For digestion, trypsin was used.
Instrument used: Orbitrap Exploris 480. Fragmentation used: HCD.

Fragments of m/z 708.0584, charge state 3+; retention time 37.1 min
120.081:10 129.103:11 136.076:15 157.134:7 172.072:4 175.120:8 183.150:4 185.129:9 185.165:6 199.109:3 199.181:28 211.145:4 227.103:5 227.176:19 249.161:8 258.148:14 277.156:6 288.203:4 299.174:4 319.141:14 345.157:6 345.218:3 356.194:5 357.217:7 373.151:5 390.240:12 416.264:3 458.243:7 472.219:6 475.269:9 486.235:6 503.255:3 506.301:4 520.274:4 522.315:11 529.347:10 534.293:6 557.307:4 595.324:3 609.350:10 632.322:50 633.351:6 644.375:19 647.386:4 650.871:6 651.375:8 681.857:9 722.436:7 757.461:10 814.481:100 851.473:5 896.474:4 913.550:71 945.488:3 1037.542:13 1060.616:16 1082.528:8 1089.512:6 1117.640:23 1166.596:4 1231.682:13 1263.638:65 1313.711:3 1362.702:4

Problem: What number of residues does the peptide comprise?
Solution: Residue count: 19.

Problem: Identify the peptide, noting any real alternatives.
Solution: IIYLSGLVPEGEELSPHLR
Posterior probability: 99%
Runners-up: n/a

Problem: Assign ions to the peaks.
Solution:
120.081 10 n/a
129.103 11 n/a
136.076 15 imm Y
157.134 7 n/a
172.072 4 n/a
175.120 8 y1+
183.150 4 n/a
185.129 9 n/a
185.165 6 n/a
199.109 3 n/a
199.181 28 a2+
211.145 4 n/a
227.103 5 n/a
227.176 19 b2+
249.161 8 n/a
258.148 14 internal LSG
277.156 6 n/a
288.203 4 y2+
299.174 4 n/a
319.141 14 n/a
345.157 6 n/a
345.218 3 n/a
356.194 5 n/a
357.217 7 internal SGLV
373.151 5 n/a
390.240 12 b3+
416.264 3 n/a
458.243 7 n/a
472.219 6 n/a
475.269 9 n/a
486.235 6 n/a
503.255 3 n/a
506.301 4 n/a
520.274 4 n/a
522.315 11 y4+
529.347 10 n/a
534.293 6 n/a
557.307 4 n/a
595.324 3 n/a
609.350 10 y5+
632.322 50 y11++
633.351 6 n/a
644.375 19 n/a
647.386 4 b6+
650.871 6 n/a
651.375 8 n/a
681.857 9 y12++
722.436 7 y6+
757.461 10 n/a
814.481 100 n/a
851.473 5 y7+
896.474 4 n/a
913.550 71 n/a
945.488 3 n/a
1037.542 13 y9+
1060.616 16 n/a
1082.528 8 n/a
1089.512 6 n/a
1117.640 23 n/a
1166.596 4 y10+
1231.682 13 n/a
1263.638 65 y11+
1313.711 3 n/a
1362.702 4 y12+
Probable second peptide in the scan: LANGFVGIDLQLR (2+, m/z 708.41): b2+ = 185.129; b3+ = 299.174; b4+ = 356.194; y3+ = 416.264; y4+ = 529.347; y5+ = 644.375; y6+ = 757.461; y7+ = 814.481; y8+ = 913.550; y9+ = 1060.616; y10+ = 1117.640; y11+ = 1231.682